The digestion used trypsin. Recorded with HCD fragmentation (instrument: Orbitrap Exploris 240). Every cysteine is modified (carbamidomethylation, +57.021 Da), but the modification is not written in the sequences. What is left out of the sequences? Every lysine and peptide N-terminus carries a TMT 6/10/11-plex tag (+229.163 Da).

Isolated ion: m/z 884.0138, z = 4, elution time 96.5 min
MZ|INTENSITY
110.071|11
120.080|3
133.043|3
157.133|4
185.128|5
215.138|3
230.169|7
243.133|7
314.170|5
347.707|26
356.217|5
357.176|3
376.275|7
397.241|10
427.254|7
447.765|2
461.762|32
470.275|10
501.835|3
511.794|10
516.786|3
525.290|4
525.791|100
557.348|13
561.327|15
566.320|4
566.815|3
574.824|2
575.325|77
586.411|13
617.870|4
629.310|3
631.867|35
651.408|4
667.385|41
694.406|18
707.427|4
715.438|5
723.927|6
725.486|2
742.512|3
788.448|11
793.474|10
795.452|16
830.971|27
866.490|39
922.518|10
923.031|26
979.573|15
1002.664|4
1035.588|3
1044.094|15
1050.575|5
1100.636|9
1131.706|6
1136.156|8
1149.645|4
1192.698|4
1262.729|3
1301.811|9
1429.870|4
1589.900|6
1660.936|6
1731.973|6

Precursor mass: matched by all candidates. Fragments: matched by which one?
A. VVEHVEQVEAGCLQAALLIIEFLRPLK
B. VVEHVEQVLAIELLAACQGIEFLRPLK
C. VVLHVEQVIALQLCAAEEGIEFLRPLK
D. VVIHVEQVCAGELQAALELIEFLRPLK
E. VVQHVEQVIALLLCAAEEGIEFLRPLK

Candidate B, VVEHVEQVLAIELLAACQGIEFLRPLK. A count of matched b and y ions gives 18 for A, 38 for B, 8 for C, 6 for D and 10 for E.

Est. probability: 99%
Ion assignments:
110.071 immonium H
120.080 immonium F
133.043 immonium C(cam)
157.133 internal LA-CO
185.128 internal LA
215.138 internal IE-CO
230.169 cleaved tag
243.133 internal IE
314.170 internal AIE
347.707 b4^2+
356.217 internal IEL
357.176 internal VEQ
376.275 y1
397.241 b5^2+
427.254 internal LAIE
461.762 b6^2+
501.835 y6^2+
516.786 b7-H2O^2+
525.791 b7^2+
557.348 b3
566.320 b8-H2O^2+
566.815 b8-NH3^2+
575.325 b8^2+
586.411 y3
631.867 b9^2+
651.408 y9^2+
667.385 b10^2+
694.406 b4
715.438 y10^2+
723.927 b11^2+
725.486 y4-NH3
742.512 y4
788.448 b12^2+
793.474 b5
795.452 y11^2+
830.971 y12^2+
866.490 y13^2+
922.518 b6
923.031 y14^2+
979.573 y15^2+
1002.664 y6
1035.588 y16-NH3^2+
1044.094 y16^2+
1050.575 b7
1100.636 y17^2+
1131.706 y7
1136.156 y18^2+
1149.645 b8
1192.698 y19^2+
1262.729 b9
1301.811 y9
1429.870 y10
1589.900 y11
1660.936 y12
1731.973 y13